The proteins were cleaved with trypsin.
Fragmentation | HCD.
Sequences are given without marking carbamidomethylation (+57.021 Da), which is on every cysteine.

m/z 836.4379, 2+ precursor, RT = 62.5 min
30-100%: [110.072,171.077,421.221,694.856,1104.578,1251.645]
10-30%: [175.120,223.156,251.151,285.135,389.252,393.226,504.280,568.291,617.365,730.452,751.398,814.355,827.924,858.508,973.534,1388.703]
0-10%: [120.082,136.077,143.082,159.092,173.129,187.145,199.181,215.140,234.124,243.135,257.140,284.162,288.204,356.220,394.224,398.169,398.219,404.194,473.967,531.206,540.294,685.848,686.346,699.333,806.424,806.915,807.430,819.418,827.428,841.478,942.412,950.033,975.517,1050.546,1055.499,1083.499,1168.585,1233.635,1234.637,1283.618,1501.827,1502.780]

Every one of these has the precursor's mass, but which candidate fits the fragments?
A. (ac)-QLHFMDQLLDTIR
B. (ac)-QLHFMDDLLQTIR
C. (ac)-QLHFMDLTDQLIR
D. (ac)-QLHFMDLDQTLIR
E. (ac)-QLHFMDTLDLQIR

A, sequence (ac)-QLHFMDQLLDTIR. The b and y ions that match come to 23 for A, 17 for B, 15 for C, 15 for D and 15 for E.

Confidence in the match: 99%
Explained peaks:
imm H 110.072
imm F 120.082
a1 143.082
b1 171.077
y1 175.120
int TI-CO 187.145
int TI 215.140
int LH-CO 223.156
int LH 251.151
int HF-CO 257.140
b2 284.162
int HF 285.135
y2 288.204
y3 389.252
a3 393.226
int LHF 398.219
b3-NH3 404.194
b3 421.221
y4 504.280
int HFMD 531.206
a4 540.294
b4 568.291
y5 617.365
y11-H2O^2 685.848
y11-NH3^2 686.346
y11^2 694.856
b5 699.333
y6 730.452
y12^2 751.398
b6 814.355
p-H2O^2 827.428
p-NH3^2 827.924
y7-NH3 841.478
y7 858.508
b7 942.412
y8 973.534
b8 1055.499
y9 1104.578
b9 1168.585
y10-H2O 1233.635
y10-H2O+i 1234.637
y10 1251.645
b10 1283.618
y11 1388.703